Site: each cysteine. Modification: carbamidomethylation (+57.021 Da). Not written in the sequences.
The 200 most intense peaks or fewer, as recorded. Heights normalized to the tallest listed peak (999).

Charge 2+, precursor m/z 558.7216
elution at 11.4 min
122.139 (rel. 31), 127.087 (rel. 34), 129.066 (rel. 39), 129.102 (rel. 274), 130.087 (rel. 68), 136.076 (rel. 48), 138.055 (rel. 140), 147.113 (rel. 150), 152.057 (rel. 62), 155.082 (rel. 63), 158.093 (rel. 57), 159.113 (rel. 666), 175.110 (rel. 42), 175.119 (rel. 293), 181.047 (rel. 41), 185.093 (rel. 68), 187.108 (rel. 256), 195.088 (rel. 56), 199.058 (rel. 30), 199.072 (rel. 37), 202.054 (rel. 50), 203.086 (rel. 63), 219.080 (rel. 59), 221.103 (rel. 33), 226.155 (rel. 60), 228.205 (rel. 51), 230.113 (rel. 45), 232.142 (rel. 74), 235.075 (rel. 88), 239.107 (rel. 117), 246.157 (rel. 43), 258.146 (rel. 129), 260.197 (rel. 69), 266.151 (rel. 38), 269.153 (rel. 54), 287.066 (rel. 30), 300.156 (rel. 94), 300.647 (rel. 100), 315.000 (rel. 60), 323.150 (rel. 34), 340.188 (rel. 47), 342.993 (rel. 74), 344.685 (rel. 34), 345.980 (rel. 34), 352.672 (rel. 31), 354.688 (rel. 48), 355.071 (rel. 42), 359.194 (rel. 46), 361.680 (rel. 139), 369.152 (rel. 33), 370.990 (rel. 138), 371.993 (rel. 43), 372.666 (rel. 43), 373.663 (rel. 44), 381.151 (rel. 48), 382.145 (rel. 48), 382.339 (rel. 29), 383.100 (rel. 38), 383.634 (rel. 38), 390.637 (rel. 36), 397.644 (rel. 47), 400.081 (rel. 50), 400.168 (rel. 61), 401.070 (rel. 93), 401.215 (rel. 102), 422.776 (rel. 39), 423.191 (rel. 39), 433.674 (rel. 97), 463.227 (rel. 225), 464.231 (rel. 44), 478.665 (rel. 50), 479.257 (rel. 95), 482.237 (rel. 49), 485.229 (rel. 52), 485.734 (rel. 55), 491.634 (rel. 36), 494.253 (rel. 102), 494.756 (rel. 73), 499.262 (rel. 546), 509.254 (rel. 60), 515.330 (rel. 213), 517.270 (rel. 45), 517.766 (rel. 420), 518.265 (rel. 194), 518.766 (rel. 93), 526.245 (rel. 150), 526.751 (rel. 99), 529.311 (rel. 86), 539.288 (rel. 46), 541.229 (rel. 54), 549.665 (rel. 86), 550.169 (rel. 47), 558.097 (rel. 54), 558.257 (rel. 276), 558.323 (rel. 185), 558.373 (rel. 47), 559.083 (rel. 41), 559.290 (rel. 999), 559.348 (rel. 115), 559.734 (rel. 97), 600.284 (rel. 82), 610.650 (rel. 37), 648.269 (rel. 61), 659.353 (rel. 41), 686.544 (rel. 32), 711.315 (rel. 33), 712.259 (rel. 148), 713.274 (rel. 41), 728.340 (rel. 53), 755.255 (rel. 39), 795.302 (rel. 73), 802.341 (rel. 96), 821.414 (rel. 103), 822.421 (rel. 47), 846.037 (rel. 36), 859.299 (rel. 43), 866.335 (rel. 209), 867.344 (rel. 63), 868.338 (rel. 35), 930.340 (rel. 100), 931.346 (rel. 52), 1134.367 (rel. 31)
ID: SVAM(+15.99)CEM(+15.99)EK
Reliability: 99%
Monoisotopic mass: 1115.4297 Da
Matched intensity: 21%
Backbone bonds with an ion: 5 of 8
From protein: Rho-associated protein kinase 1 (ROCK1, Q13464)
Residues: 710-718
Protein's organism: Homo sapiens
Observed mass: 1115.429 Da
Stretches of unproven order: S1-V2, C5-E6, M7-E8
Peak labels: 159.11 (a2+), 129.10 (y1-H2O+), 187.11 (b2+), 866.34 (y7-CH4SO+), 147.11 (y1+), 712.26 (y5+), 258.15 (b3+), 930.34 (y7+), 795.30 (y6-CH4SO+), 130.09 (y1-NH3+), 867.34 (y7-CH4SO+ isotope), 648.27 (y5-CH4SO+), 931.35 (y7+ isotope), 359.19 (y3-CH4SO+), 859.30 (y6+), 423.19 (y3+)

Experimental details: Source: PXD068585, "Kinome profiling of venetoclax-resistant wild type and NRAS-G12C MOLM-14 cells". Sample: Homo sapiens. Experimental condition: strain: MOLM-14; material: cells; genotype: NRAS G12C; extract: multiplexed kinase inhibitor bead enrichment. For digestion, trypsin was used. The peptide ions were fragmented by HCD; the mass spectrometer was Q Exactive HF.